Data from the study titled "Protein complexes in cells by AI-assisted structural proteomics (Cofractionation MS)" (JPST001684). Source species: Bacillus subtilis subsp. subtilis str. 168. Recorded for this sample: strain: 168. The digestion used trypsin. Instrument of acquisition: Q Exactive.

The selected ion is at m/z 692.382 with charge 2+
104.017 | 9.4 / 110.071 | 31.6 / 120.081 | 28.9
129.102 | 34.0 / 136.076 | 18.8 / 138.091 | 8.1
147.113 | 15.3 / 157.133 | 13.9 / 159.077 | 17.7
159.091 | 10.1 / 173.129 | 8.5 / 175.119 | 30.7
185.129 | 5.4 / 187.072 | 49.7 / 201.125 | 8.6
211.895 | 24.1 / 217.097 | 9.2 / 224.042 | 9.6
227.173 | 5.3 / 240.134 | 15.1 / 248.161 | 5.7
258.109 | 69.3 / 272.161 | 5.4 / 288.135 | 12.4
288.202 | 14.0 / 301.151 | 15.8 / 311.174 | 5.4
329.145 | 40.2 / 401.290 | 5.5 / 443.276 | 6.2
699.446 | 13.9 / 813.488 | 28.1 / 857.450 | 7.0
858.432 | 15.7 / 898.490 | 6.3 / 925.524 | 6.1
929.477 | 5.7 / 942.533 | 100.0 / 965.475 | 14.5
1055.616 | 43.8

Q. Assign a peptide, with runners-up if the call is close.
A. GEAAIENGQLILR, probability 99%

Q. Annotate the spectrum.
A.
y(8): 942.533
b(3): 258.109
b(2): 187.072
y(9): 1055.616
b(4): 329.145
y(1): 175.119
y(7): 813.488
a(2): 159.077
a(4): 301.151
b(10)-H2O: 965.475
y(2): 288.202
y(6): 699.446
internal AI-CO: 157.133
y(8)-NH3: 925.524
y(3): 401.290
internal AI: 185.129

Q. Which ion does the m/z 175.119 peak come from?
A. The m/z 175.119 peak is y(1), meaning the last residue (R), charge 1+.

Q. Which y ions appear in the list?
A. y1, y2, y3, y6, y7, y8 and y9.

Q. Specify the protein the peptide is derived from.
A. Putative dipeptidase YtjP (ytjP, O34944), residues 249 to 261.